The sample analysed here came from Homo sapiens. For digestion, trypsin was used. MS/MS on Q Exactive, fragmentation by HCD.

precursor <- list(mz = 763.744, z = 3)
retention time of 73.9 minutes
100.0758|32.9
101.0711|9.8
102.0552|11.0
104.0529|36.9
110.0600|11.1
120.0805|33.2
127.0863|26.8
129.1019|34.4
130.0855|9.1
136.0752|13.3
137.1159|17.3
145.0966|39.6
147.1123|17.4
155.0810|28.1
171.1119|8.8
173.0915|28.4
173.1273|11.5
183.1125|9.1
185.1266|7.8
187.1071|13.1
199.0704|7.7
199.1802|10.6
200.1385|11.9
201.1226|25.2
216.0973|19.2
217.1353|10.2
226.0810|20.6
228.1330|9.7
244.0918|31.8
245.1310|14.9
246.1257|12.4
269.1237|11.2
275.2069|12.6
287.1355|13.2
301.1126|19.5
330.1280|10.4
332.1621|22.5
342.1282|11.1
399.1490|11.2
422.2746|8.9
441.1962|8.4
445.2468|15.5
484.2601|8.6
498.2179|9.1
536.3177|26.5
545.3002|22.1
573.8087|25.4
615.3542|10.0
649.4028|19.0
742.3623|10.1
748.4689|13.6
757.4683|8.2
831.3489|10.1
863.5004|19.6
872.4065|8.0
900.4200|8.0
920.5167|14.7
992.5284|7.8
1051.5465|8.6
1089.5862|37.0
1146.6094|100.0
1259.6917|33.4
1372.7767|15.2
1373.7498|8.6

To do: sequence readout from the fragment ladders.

The precursor has m/z 763.744 and charge 3+, which gives a neutral mass of 2288.210 Da.

y series | from C-terminus | start H2O + H+ (19.018):
y1 147.1123: +128.0945 = K
y2 275.2069: +128.0946 = K
y3 422.2746: +147.0677 = F
y4 536.3177: +114.0431 = N
y5 649.4028: +113.0851 = L/I
y6 748.4689: +99.0661 = V
y7 863.5004: +115.0315 = D
y8 992.5284: +129.0280 = E
y9 1089.5862: +97.0578 = P
y10 1146.6094: +57.0232 = G
y11 1259.6917: +113.0823 = L/I
y12 1372.7767: +113.0850 = L/I
From the last y ion to the intact peptide (MH+): 916.44 = residues left unassigned

b series, reading in from the N-terminus, initial value a proton (1.007):
b2 173.0915: +172.0842 = perhaps A + T (order unknown)
b3 287.1355: +114.0440 = N

From b 287.1355, y 1372.7767 and the neutral mass: 630.31 = residues left unassigned

These steps get as far as {172.0842}N{630.31}LLGPEDVLNFKK, leaving the gaps open. Each L may be isoleucine.

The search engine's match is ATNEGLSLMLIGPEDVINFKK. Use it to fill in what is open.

172.0842 Da is AT, whose residues add up to 172.085.
630.31 Da is EGLSLM, whose residues add up to 630.305.
The whole peptide comes to 2288.209 Da, against 2288.210 measured.

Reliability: 99%
Assignments: y(1) +K at 147.1123; y(2) +K at 275.2069; y(3) +F at 422.2746; y(4) +N at 536.3177; y(5) +I at 649.4028; y(6) +V at 748.4689; y(7) +D at 863.5004; y(8) +E at 992.5284; y(9) +P at 1089.5862; y(9)^2+ at 545.3002; y(10) +G at 1146.6094; y(10)^2+ at 573.8087; y(11) +I at 1259.6917; y(12) +L at 1372.7767; b(2) +AT at 173.0915; b(3) +N at 287.1355; y(1)-H2O at 129.1019; y(1)-NH3 at 130.0855; b(2)-H2O at 155.0810; b(3)-H2O at 269.1237; b(4)-NH3 at 399.1490; a(2) at 145.0966; GL internal at 171.1119; LS-CO internal at 173.1273; LS-H2O internal at 183.1125; IN-CO internal at 200.1385; LS internal at 201.1226; TN internal at 216.0973; LM-CO internal at 217.1353; NE-H2O internal at 226.0810; IN internal at 228.1330; NE internal at 244.0918; LM internal at 245.1310; NEG internal at 301.1126; SLM internal at 332.1621; PED internal at 342.1282; PEDV internal at 441.1962; LSLM internal at 445.2468; imm(E) at 102.0552; imm(M) at 104.0529; imm(F) at 120.0805